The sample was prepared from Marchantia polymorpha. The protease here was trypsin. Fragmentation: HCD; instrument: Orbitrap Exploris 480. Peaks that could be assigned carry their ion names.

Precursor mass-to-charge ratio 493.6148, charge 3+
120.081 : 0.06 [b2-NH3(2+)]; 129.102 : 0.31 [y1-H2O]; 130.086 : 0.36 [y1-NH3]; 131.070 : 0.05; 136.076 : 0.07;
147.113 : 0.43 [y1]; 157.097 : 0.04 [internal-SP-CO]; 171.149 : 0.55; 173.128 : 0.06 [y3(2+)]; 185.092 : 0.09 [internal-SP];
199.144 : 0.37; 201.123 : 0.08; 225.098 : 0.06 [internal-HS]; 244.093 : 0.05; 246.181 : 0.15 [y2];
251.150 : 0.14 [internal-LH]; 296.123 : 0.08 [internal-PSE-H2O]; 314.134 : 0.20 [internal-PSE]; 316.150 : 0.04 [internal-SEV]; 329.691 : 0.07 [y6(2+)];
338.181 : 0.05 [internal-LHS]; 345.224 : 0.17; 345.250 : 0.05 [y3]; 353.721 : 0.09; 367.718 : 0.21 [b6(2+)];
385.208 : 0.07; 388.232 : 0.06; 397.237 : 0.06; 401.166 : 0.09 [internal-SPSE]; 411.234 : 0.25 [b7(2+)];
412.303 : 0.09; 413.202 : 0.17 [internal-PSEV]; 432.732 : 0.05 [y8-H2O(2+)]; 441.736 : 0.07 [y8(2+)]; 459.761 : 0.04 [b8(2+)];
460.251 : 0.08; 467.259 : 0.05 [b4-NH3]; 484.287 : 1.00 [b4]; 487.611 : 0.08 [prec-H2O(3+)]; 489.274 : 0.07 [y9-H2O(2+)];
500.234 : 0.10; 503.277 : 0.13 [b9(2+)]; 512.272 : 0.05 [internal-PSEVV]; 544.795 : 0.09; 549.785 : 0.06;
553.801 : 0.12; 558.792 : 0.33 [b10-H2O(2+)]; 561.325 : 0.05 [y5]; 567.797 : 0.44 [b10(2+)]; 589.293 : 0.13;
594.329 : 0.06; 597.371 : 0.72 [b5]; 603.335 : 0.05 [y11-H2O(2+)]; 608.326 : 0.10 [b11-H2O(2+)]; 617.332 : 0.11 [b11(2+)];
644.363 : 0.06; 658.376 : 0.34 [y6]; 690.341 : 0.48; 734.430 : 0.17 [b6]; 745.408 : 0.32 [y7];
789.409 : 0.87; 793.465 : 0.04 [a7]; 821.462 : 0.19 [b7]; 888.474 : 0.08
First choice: RVIDLHSPSEVVK
Confidence in the match: 99%
PTMs: none
Calculated mass: 1477.8253 Da
Intensity explained: 66%
Bonds covered: 9 of 12
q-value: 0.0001
Precursor neutral mass: 1477.823 Da
Likely co-fragmented peptide: VVVTEDIGR (2+, m/z 494.28): b2 at 199.14, y3 at 345.22, y4 at 460.25, y5 at 589.29, y6 at 690.34, y7 at 789.41, y8 at 888.47